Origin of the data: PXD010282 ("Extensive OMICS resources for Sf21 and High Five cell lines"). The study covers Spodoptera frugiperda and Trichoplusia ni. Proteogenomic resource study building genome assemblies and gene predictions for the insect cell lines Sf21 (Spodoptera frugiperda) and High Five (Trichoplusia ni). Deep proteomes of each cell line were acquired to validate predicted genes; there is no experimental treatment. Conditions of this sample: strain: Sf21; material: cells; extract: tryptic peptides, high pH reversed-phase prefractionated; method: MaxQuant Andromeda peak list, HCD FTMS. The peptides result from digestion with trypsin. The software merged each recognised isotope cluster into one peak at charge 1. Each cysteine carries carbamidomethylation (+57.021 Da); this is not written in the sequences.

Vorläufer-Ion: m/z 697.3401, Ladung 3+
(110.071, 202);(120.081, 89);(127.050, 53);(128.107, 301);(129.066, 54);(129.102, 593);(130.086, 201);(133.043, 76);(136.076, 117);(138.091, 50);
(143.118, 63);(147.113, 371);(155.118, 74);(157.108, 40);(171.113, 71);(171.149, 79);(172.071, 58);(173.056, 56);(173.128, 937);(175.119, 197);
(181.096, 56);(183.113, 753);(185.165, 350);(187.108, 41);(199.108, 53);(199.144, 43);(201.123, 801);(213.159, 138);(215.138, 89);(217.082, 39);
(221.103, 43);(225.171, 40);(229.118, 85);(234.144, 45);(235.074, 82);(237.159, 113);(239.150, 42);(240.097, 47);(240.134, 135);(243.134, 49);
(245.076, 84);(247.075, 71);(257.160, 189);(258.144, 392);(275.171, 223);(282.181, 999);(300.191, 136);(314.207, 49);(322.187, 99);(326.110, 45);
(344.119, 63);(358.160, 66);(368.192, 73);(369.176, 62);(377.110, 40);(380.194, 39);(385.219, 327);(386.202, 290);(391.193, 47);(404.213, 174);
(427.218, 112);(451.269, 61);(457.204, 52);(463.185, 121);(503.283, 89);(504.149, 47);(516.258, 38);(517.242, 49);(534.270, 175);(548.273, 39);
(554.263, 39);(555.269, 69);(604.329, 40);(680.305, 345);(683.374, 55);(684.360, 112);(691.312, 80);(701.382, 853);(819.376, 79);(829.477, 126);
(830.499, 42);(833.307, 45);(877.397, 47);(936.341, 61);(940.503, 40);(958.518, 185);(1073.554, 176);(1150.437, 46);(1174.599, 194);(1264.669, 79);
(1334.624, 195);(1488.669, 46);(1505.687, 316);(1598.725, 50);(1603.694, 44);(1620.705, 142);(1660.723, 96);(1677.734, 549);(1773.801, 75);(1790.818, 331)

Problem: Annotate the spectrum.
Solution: 147.113 [y1] | 275.171 [y2] | 138.091 [y2++] | 404.213 [y3] | 503.283 [y4] | 604.329 [y5] | 701.382 [y6] | 829.477 [y7] | 958.518 [y8] | 1073.554 [y9] | 1174.599 [y10] | 1334.624 [y11] | 1505.687 [y13] | 1620.705 [y14] | 1677.734 [y15] | 1790.818 [y16] | 201.123 [b2] | 300.191 [b3] | 129.102 [y1-H2O] | 130.086 [y1-NH3] | 257.160 [y2-H2O] | 258.144 [y2-NH3] | 386.202 [y3-H2O] | 683.374 [y6-H2O] | 684.360 [y6-NH3] | 940.503 [y8-H2O] | 1488.669 [y13-NH3] | 1603.694 [y14-NH3] | 1660.723 [y15-NH3] | 1773.801 [y16-NH3] | 183.113 [b2-H2O] | 282.181 [b3-H2O] | 173.128 [a2] | 143.118 [internal LG-CO] | 171.113 [internal LG] | 172.071 [internal GN] | 173.056 [internal GD] | 181.096 [internal PT-H2O] | 185.165 [internal VL-CO] | 199.108 [internal PT] | 213.159 [internal VL] | 217.082 [internal TD] | 229.118 [internal VE] | 245.076 [internal DE] | 314.207 [internal TVL] | 344.119 [internal GDGN] | 377.110 [internal CTD] | 427.218 [internal PTVE] | 133.043 [Imm-C(cam)]

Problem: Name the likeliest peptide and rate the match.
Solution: VTVLGDGNCTDEKPTVEQK (confident)

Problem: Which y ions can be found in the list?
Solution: y1, y2, y3, y4, y5, y6, y7, y8, y9, y10, y11, y13, y14, y15 and y16.